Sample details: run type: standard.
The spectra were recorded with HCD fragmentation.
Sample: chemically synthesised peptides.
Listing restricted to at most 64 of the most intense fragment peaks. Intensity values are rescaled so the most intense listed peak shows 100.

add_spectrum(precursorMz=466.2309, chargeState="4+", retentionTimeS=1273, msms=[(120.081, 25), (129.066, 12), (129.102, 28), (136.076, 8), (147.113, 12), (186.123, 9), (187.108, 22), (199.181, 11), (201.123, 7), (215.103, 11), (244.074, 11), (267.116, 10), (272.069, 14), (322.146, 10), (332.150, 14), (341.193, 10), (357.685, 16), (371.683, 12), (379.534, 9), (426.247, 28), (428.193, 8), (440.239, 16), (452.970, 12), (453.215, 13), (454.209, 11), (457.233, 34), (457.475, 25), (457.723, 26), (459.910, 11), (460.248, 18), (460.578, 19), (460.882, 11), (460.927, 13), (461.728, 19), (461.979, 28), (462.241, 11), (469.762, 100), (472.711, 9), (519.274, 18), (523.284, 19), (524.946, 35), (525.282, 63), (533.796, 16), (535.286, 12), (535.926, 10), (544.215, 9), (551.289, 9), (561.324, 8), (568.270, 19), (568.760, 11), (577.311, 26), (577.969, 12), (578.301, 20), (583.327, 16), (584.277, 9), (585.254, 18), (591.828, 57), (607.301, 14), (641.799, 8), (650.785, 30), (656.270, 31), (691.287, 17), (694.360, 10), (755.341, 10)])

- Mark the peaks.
  440.239 [y(3)], 341.193 [y(5)²⁺], 426.247 [y(7)²⁺], 469.762 [y(8)²⁺], 533.796 [y(9)²⁺], 577.311 [y(10)²⁺], 694.360 [y(12)²⁺], 524.946 [y(14)³⁺], 578.301 [y(15)³⁺], 525.282 [y(9)-NH3²⁺], 272.069 [b(2)-H2O], 544.215 [b(5)-H2O], 691.287 [b(6)-H2O], 461.728 [precursor-H2O⁴⁺], 461.979 [precursor-NH3⁴⁺], 120.081 [immonium F]

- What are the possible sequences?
  1. EC[+57.0215]GKSFSQSGLIQHQR	0.99

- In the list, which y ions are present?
  y3, y5, y7, y8, y9, y10, y12, y14 and y15.

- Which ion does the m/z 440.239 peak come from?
  The m/z 440.239 peak is y(3), meaning the last 3 residues (HQR), charge 1+.

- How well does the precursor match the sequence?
  The computed m/z is 466.2298; the error is therefore +2.4 ppm.